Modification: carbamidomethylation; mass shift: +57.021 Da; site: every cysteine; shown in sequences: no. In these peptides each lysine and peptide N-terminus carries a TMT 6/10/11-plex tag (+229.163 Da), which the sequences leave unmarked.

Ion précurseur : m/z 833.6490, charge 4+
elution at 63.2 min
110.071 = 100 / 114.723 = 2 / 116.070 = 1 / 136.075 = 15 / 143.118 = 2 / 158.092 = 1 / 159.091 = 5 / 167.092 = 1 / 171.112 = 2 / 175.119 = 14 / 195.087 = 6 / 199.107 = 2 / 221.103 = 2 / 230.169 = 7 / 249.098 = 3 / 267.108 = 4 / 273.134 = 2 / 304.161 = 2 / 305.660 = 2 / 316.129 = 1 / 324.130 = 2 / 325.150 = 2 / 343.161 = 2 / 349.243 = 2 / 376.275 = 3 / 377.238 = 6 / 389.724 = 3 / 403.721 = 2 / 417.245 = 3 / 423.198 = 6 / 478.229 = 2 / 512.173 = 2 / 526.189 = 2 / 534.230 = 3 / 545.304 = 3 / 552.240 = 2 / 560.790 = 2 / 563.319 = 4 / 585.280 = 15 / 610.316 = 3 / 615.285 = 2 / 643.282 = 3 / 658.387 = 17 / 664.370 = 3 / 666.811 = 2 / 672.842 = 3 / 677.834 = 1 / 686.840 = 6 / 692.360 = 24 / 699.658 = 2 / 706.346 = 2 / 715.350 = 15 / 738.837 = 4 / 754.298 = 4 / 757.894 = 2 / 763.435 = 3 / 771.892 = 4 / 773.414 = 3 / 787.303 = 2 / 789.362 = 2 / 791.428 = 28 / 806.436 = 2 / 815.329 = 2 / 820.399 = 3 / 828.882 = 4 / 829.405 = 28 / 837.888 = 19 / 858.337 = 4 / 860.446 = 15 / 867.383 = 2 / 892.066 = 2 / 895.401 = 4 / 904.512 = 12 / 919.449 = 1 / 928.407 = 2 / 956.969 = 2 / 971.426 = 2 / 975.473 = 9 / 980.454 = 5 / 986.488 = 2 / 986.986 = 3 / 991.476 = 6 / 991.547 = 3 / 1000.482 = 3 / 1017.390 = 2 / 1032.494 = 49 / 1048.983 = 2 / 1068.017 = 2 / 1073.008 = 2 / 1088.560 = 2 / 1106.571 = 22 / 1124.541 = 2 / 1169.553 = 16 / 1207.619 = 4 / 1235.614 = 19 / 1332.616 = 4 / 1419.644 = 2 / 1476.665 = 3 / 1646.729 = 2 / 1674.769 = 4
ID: FWEVISDEHGIDPTGSYHGDSDLQLER - 0.99
Formula: C144[13C]4H216N37[15N]O50; Calculated monoisotopic mass: 3330.5632 Da; Explained intensity: 89%; Bond coverage: 26 of 26; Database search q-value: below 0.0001; Observed mass: 3330.567 Da; Residues whose order the peaks leave open: none
Fragment annotation:
imm H	110.071
imm Y	136.075
internal GI-CO	143.118
y(1)-NH3	158.092
imm W	159.091
internal HG-CO	167.092
internal GI	171.112
y(1)	175.119
internal HG	195.087
internal PT	199.107
cleaved tag	230.169
internal EH-H2O	249.098
internal EH	267.108
y(2)	304.161
internal WE	316.129
internal EHG	324.130
internal PTGS	343.161
a(1)	349.243
b(1)	377.238
y(3)	417.245
internal HGID	423.198
y(4)	545.304
b(2)	563.319
y(10)++	585.280
internal PTGSYH	643.282
y(5)	658.387
a(3)	664.370
y(11)++	666.811
b(9)-H2O++	677.834
b(9)++	686.840
b(3)	692.360
y(19)+++	699.658
b(10)-H2O++	706.346
b(10)++	715.350
y(13)++	738.837
a(4)	763.435
b(11)++	771.892
y(6)	773.414
y(14)++	789.362
b(4)	791.428
b(12)-H2O++	820.399
y(15)-H2O++	828.882
b(12)++	829.405
y(15)++	837.888
y(7)	860.446
b(22)+++	892.066
y(16)++	895.401
b(5)	904.512
b(14)-H2O++	919.449
b(15)++	956.969
y(8)	975.473
y(18)++	980.454
b(16)-H2O++	991.476
b(6)	991.547
b(16)++	1000.482
y(9)	1032.494
y(19)++	1048.983
b(17)-H2O++	1073.008
b(7)-H2O	1088.560
b(7)	1106.571
y(10)	1169.553
a(8)	1207.619
b(8)	1235.614
y(11)	1332.616
y(12)	1419.644
y(13)	1476.665
y(15)	1674.769

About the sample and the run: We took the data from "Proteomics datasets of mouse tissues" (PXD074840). Sample origin: Mus musculus. Recorded for this sample: strain: C57BL/6N; sex: male and female mixed in TMT set. Enzymatic digestion was performed using trypsin. The instrument was Orbitrap Exploris 240, and the fragmentation method was HCD.